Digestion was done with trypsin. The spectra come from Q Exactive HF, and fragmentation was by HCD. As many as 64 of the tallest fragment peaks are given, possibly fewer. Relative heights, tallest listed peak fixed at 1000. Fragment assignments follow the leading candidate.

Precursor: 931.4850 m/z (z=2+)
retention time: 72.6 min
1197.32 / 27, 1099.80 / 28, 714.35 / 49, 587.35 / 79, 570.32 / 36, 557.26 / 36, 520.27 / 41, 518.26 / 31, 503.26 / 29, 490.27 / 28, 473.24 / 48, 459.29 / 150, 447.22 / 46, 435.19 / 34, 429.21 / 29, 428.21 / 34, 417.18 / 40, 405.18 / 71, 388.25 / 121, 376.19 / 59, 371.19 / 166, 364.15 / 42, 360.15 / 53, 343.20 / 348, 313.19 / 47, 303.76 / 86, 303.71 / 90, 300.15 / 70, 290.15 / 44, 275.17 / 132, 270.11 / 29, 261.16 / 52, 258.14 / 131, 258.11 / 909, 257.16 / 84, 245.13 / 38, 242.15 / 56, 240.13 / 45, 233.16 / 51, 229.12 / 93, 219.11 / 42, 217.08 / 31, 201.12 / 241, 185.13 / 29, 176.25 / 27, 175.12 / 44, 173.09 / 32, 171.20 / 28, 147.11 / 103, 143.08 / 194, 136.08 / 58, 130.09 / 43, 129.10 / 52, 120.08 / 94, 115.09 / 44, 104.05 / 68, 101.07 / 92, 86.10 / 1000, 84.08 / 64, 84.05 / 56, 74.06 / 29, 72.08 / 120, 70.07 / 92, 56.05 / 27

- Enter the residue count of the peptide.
  Residues: 17.

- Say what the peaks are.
  y1 +K 147.11; y2 +Q 275.17; y3 +I 388.25; y4 +A 459.29; y5 +Q 587.35; b2 +AA 143.08; b3 +D 258.11; b4 +I 371.19; b5 +F 518.26; y1-H2O 129.10; y1-NH3 130.09; y2-H2O 257.16; y2-NH3 258.14; y5-NH3 570.32; a2 115.09; a4 343.20; internal-TA 173.09; internal-AI 185.13; internal-DI-CO 201.12; internal-DT 217.08; internal-DI 229.12; internal-IF-CO 233.16; internal-IQ 242.15; internal-IF 261.16; internal-ADI 300.15; internal-IQA 313.19; internal-FDT 364.15; internal-DIF 376.19; internal-DIQA 428.21; internal-FDTA 435.19; internal-ADIF 447.22; imm(T) 74.06; imm(E-H2O) 84.05; imm(K-NH3) 84.08; imm(L/I) 86.10; imm(Q) 101.07; imm(F) 120.08

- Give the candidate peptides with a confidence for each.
  AADIFDTAIEDIQAIQK (confidence 99%)

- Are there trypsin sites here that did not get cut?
  No, none.